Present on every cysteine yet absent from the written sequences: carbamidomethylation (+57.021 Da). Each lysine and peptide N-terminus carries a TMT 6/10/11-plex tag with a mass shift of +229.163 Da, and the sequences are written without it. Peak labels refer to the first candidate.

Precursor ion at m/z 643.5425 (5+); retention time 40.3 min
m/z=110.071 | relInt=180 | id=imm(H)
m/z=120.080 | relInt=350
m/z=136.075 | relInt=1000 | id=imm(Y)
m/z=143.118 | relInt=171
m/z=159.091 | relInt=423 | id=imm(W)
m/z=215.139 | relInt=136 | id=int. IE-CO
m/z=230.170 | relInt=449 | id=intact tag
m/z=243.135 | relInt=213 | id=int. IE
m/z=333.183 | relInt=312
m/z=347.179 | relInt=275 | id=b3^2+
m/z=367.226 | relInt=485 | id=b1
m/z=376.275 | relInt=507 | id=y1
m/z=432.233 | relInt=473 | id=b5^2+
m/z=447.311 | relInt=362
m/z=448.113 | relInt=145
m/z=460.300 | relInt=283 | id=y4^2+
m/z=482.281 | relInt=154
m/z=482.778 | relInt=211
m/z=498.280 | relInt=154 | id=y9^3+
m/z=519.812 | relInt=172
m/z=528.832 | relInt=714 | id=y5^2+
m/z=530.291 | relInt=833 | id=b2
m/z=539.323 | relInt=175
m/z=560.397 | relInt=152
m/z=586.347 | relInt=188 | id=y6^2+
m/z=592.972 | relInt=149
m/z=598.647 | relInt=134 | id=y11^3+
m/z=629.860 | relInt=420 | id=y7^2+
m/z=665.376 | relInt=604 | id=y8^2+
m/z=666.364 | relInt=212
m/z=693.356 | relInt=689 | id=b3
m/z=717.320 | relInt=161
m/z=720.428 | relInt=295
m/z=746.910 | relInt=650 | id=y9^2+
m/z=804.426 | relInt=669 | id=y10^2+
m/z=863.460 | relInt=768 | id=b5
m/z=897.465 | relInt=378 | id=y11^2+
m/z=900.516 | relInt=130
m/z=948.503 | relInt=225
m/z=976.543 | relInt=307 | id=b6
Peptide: HYYIGIIETTWDYASDHGEKK, secure, 99%
Chemical formula: C140[13C]12H224N31[15N]3O42
Precursor mass error: +0.3 ppm
Intensity explained: 76%
Cleavages seen: 14 of 20
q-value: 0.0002
From protein: Ceruloplasmin (CP, P00450)
Position in protein: 23-43
Neutral mass: 3212.676 Da
Order not fixed by the main ion series: I4-G5, I7-T10, G18-K20

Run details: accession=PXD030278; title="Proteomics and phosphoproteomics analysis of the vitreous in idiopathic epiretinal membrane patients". Sampled organism(s): Homo sapiens. The sample: material: vitreous humor. The digest was prepared with trypsin. The instrument in this experiment was Orbitrap Exploris 480; ions were fragmented by HCD.